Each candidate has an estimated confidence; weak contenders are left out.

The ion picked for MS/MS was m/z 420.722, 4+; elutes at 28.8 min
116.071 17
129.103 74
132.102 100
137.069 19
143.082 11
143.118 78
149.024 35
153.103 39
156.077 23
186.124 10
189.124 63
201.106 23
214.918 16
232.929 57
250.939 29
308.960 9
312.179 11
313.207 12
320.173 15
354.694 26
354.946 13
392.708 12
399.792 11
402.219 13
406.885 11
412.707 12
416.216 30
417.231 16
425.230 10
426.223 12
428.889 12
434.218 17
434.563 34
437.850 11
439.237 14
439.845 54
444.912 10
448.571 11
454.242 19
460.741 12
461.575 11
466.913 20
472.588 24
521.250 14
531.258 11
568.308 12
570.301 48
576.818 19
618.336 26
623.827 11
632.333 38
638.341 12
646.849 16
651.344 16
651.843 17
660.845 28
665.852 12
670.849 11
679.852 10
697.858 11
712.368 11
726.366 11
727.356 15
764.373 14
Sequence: RYNSKDRKSQPMGL 99%
PTMs: none; Formula: C70H118N24O22S; Calculated mass: 1678.8573 Da; Explained intensity: 22%; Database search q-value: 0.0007; Order not fixed by the main ion series: R1-Y2, K5-D6, K8-S9
Peak labels: 132.102 [y1]; 189.124 [y2]; 623.827 [y11++]; 320.173 [b2]; 434.218 [b3]; 521.250 [b4]; 764.373 [b6]; 460.741 [b7++]; 568.308 [b9++]; 632.333 [b10++]; 454.242 [b11+++]

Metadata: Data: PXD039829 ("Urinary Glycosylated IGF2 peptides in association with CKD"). The biological material was derived from Homo sapiens. Experimental condition: material: urine; method: CE-MS/MS, Orbitrap Velos, positive mode, HCD. The peptides were analyzed without enzymatic digestion.